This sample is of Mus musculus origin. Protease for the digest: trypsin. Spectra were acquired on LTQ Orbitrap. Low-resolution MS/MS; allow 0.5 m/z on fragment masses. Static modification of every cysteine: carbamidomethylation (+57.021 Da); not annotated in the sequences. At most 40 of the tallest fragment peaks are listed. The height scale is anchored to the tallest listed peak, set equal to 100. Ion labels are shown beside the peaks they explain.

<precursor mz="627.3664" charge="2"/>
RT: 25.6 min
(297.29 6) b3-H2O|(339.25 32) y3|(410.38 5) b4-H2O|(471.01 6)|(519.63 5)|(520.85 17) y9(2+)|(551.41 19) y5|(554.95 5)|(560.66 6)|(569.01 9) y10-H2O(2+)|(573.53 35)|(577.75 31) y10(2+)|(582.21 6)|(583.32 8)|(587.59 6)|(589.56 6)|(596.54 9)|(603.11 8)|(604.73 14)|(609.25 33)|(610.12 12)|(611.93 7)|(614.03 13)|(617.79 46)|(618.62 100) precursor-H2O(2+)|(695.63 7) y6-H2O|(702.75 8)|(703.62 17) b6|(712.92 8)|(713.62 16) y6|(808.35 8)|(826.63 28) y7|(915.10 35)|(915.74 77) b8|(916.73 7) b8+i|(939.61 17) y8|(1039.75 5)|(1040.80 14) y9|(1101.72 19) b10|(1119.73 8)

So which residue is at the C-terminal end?
That is lysine (K).

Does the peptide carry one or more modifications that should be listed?
Yes, as follows: a heavy SILAC label on R6 and a heavy SILAC label on K11.

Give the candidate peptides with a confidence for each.
VNTLIR[Label:13C(6)]PDGEK[Label:13C(6)]
Estimated probability: 0.99